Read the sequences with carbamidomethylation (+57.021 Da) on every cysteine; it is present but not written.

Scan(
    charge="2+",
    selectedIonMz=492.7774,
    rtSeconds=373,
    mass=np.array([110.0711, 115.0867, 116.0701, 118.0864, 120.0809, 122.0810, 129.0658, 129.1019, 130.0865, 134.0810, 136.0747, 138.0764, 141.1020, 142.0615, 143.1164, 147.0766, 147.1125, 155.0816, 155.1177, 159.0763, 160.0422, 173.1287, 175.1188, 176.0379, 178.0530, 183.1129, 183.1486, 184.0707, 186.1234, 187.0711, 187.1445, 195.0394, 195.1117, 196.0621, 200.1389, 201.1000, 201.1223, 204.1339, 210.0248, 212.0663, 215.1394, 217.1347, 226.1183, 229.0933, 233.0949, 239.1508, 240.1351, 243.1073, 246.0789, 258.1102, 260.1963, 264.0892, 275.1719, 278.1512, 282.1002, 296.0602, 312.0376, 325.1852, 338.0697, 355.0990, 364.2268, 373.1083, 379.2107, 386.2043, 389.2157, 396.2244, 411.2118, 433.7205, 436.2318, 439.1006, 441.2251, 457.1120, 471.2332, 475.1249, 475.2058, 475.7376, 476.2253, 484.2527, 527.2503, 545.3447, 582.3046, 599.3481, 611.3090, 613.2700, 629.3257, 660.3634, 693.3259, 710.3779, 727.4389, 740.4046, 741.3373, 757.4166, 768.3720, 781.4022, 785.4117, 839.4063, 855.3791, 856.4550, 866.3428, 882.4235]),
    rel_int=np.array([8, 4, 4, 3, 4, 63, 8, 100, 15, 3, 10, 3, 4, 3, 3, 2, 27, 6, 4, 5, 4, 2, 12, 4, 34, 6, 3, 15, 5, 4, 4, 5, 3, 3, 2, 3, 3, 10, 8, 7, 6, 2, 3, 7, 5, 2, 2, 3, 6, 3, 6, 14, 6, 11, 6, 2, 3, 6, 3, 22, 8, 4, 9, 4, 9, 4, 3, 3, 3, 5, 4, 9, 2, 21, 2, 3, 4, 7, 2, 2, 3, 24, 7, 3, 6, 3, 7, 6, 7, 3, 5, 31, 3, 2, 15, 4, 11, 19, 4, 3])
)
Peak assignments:
m/z 147.1125: y1
m/z 204.1339: y2
m/z 275.1719: y3
m/z 389.2157: y4
m/z 599.3481: y6
m/z 785.4117: y8
m/z 856.4550: y9
m/z 200.1389: b2
m/z 386.2043: b4
m/z 710.3779: b7
m/z 129.1019: y1-18
m/z 130.0865: y1-17
m/z 186.1234: y2-18
m/z 183.1129: b2-17
m/z 239.1508: b3-18
m/z 240.1351: b3-17
m/z 411.2118: b9-17^2
Candidate peptides: {"KAGEPLNAGK": 0.99}
Molecular formula: C42H73N13O14
Theoretical neutral mass: 983.5400 Da
Error: +0.3 ppm
Matched intensity: 32%
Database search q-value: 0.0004
Precursor neutral mass: 983.540 Da
Residues the ladder does not order: G3-E4, P5-L6

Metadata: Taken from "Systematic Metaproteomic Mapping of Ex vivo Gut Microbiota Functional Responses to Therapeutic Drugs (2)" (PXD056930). The sample: organism: human gut metagenome; material: feces (ex vivo cultured gut microbiota). Cleavage enzyme: trypsin. Fragmentation: HCD; instrument: Orbitrap Exploris 480.